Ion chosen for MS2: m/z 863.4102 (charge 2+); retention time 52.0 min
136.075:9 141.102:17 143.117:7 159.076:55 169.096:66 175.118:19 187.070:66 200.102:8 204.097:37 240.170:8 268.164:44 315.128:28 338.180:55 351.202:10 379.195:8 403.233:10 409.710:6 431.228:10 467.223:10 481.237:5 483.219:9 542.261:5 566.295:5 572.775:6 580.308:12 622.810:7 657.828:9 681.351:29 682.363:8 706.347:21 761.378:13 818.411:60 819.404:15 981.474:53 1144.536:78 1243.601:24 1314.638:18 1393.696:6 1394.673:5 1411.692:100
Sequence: DAQPAVYYHTIEYR
Conf.: secure
Chemical formula: C79H112N20O24
Monoisotopic mass: 1724.8158 Da
Mass error: -5.8 ppm
Source protein: DUF1015 domain-containing protein (NITMOv2_3738, A0A0K2GH05)
Position in protein: 85-98
Organism: Nitrospira moscoviensis
Measured neutral mass: 1724.806 Da
Residues whose order the peaks leave open: D1-A2
Peak identities: 1411.692 [y11], 1144.536 [y8], 169.096 [internal PA], 187.070 [b2], 818.411 [y6], 159.076 [a2], 338.180 [y2], 981.474 [y7], 268.164 [internal PAV], 681.351 [y5], 315.128 [b3], 1243.601 [y9], 706.347 [y11^2+], 175.118 [y1], 1314.638 [y10], 141.102 [internal PA-28], 761.378 [y12-18^2+], 580.308 [y4], 431.228 [internal PAVY], 467.223 [y3], 136.075 [imm Y], 483.219 [b5], 657.828 [y10^2+], 200.102 [internal AQ], 572.775 [y8^2+], 1393.696 [y11-18], 481.237 [internal HTIE], 1394.673 [y11-17]

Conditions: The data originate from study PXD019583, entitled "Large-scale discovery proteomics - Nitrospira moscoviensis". The analysed material came from Nitrospira moscoviensis. Sample details: run type: fraction series; strain: M-1; genome: NZ_CP011801.1; material: cells; medium: NOB mineral salts medium with nitrite; setting: membrane bioreactor, steady state; extract: soluble protein fraction, high pH reversed-phase fractionated; fraction: high pH fraction 3. The proteins were cleaved with trypsin. The measurements were made on Q Exactive.